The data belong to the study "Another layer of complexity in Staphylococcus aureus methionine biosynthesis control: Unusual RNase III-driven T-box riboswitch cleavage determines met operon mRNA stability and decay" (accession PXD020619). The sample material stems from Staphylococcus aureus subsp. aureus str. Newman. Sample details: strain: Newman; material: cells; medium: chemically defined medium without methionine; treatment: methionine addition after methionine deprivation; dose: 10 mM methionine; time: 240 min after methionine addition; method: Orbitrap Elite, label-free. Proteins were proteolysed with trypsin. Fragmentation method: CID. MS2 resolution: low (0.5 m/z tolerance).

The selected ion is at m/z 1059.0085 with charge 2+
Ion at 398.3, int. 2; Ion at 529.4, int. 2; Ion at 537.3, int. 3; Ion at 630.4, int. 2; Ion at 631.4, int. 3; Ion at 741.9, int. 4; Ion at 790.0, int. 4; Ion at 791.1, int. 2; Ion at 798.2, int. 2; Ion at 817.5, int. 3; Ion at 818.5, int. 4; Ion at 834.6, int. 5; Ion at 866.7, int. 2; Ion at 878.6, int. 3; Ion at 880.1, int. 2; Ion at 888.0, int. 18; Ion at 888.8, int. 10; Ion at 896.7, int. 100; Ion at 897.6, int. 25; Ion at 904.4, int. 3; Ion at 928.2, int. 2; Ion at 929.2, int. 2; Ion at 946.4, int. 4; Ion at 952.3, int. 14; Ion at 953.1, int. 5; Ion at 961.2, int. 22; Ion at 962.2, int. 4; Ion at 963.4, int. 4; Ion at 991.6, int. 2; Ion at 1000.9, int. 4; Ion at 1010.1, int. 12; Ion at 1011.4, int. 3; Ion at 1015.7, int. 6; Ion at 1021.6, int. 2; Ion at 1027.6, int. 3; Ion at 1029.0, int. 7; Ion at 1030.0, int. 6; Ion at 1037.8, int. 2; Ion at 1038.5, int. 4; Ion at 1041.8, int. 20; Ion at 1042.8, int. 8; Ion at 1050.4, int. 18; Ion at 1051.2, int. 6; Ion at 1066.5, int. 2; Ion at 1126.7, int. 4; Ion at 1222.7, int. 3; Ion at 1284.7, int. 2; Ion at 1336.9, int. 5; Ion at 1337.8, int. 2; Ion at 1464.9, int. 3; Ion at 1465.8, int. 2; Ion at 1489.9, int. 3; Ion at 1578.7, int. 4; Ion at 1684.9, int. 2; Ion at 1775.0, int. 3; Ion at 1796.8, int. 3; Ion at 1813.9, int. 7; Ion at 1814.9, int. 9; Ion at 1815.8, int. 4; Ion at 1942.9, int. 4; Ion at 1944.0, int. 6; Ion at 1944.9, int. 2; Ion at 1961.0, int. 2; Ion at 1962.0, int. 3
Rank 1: VPEPVNQNIYEMNREER (confident)
Chemical formula: C89H141N27O31S
Calculated monoisotopic mass: 2116.0008 Da
Error: +0.8 ppm
Explained intensity: 45%
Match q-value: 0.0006
Neutral mass: 2116.002 Da
Explained peaks: 834.6 = y6, 896.7 = y14++, 961.2 = y15++, 878.6 = b8, 991.6 = b9, 1684.9 = b14, 1813.9 = b15, 1942.9 = b16, 817.5 = y6-NH3, 946.4 = y7-NH3, 1222.7 = y9-NH3, 1578.7 = y12-NH3, 1775.0 = y14-NH3, 952.3 = y15-H2O++, 1796.8 = b15-NH3, 1814.9 = b15 iso1, 1944.0 = b16 iso1